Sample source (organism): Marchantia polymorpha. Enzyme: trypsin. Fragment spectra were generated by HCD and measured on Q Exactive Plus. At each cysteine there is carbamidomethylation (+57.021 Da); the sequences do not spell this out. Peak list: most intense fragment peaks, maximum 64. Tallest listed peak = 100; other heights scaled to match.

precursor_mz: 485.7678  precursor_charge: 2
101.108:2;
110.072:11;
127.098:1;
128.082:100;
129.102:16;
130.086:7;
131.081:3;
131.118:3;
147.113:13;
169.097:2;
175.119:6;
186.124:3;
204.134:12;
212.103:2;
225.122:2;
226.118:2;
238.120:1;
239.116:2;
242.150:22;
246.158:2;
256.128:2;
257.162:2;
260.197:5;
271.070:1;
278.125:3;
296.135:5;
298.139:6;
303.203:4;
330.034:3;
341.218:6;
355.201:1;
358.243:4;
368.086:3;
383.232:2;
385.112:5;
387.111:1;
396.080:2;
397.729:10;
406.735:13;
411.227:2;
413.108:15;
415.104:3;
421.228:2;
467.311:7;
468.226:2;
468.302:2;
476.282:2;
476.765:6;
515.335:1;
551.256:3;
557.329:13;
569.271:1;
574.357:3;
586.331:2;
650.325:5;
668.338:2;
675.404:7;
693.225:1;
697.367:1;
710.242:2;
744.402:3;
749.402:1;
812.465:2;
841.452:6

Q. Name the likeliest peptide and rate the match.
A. {"SAHTATVVGK": "99%"}

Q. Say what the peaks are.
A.
  147.113 y1 +K
  204.134 y2 +G
  303.203 y3 +V
  574.357 y6 +ATV
  675.404 y7 +T
  812.465 y8 +H
  406.735 y8++
  296.135 b3 +SAH
  569.271 b6 +TAT
  668.338 b7 +V
  129.102 y1-H2O
  130.086 y1-NH3
  186.124 y2-H2O
  557.329 y6-NH3
  397.729 y8-H2O++
  278.125 b3-H2O
  551.256 b6-H2O
  650.325 b7-H2O
  131.081 a2
  476.765 precursor-H2O++
  101.108 immonium K
  110.072 immonium H

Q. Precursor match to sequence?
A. That is an error of -3.4 ppm, since the calculated m/z is 485.7694.